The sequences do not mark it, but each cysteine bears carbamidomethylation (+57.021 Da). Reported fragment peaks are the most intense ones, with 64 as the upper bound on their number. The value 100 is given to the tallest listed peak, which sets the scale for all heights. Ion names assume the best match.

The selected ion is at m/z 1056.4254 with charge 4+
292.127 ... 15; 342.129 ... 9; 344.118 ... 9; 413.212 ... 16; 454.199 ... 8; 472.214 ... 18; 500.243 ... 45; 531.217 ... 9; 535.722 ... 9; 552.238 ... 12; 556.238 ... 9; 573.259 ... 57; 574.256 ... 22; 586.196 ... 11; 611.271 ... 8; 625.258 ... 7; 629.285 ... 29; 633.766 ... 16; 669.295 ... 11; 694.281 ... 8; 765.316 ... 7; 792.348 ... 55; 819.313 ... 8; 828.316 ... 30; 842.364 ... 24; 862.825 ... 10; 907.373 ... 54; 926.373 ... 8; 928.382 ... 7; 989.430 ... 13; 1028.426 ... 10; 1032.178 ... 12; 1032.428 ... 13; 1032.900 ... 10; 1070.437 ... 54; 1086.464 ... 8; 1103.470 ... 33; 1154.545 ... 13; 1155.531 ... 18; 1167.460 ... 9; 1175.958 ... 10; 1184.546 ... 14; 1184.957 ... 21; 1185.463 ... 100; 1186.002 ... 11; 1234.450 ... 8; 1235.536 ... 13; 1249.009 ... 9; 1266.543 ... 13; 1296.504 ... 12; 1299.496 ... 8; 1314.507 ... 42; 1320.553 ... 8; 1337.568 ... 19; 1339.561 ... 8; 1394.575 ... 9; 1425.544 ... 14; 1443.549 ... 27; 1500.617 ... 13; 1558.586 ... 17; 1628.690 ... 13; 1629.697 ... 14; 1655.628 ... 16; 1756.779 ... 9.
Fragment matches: {"y3": 413.212, "y4": 500.243, "y5": 629.285, "y6": 792.348, "y7": 907.373, "y8": 1070.437, "y8²⁺": 535.722, "y9": 1185.463, "y10": 1314.507, "y11": 1443.549, "y12": 1558.586, "y13": 1655.628, "y13²⁺": 828.316, "b4": 344.118, "b5": 472.214, "b6": 573.259, "b9": 842.364, "b10": 989.430, "b11": 1103.470, "b11²⁺": 552.238, "b12": 1266.543, "b12²⁺": 633.766, "b13": 1337.568, "b13²⁺": 669.295, "b15": 1628.690, "b16": 1756.779, "y5-H2O": 611.271, "y9-H2O": 1167.460, "y10-H2O": 1296.504, "y11-H2O": 1425.544, "y13-H2O²⁺": 819.313, "y14-H3PO4²⁺": 862.825, "y20-H3PO4²⁺": 1184.957, "y21-H3PO4²⁺": 1249.009, "y23-H3PO4²⁺": 1394.575, "b6-NH3": 556.238, "b12-NH3²⁺": 625.258, "b13-NH3": 1320.553, "b23-H3PO4²⁺": 1235.536, "int YQ": 292.127, "int PDE": 342.129, "int PGDFN": 531.217, "int PDEED": 586.196, "int PGDFNY": 694.281, "b15 M+1": 1629.697}
Best hit: DNGGKTPGDFNYAYQKPESTTES(ph)PDEEDYDYESHEK (prob. 90%)
Modified residues: phosphorylation on S23 | Calculated mass: 4221.6760 Da | Explained intensity: 82% | Precursor neutral mass: 4221.672 Da

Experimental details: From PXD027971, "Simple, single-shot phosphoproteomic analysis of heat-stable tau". The study covers Macaca mulatta and Rattus norvegicus. The protease here was trypsin. Measurements were performed with Q Exactive as the instrument.